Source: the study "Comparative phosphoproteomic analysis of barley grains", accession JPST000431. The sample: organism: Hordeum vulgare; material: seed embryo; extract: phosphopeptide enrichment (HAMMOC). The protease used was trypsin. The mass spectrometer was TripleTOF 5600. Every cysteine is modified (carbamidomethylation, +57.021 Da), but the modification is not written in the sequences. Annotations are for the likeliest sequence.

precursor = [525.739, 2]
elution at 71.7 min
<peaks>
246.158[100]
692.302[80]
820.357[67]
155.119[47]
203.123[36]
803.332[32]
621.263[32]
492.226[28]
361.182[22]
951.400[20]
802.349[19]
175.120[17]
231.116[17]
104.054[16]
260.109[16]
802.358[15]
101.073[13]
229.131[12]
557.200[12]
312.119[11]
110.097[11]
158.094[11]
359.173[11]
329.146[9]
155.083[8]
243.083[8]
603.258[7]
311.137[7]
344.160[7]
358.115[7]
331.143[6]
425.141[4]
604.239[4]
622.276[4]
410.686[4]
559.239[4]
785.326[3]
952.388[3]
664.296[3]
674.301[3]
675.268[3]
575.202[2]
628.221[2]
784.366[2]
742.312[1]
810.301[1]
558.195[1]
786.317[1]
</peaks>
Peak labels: y(1) +R (175.120); y(2) +A (246.158); y(3) +D (361.182); y(4) +M (492.226); y(5) +E (621.263); y(5)++ (311.137); y(6) +A (692.302); y(7) +Q (820.357); y(7)++ (410.686); y(8) +M (951.400); b(2) +VM (231.116); b(3) +Q (359.173); y(1)-NH3 (158.094); y(2)-NH3 (229.131); y(3)-NH3 (344.160); y(5)-H2O (603.258); y(5)-NH3 (604.239); y(6)-H2O (674.301); y(6)-NH3 (675.268); y(7)-H2O (802.349); y(7)-NH3 (803.332); a(2) (203.123); int. QAE (329.146); int. MQA (331.143); imm M (104.054)
Candidate: VMQAEMDAR
Chance of being right: 99%
Modified residues: none
Theoretical neutral mass: 1049.4634 Da
Intensity explained: 76%
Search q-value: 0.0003
Precursor neutral mass: 1049.463 Da
Residues whose order the peaks leave open: none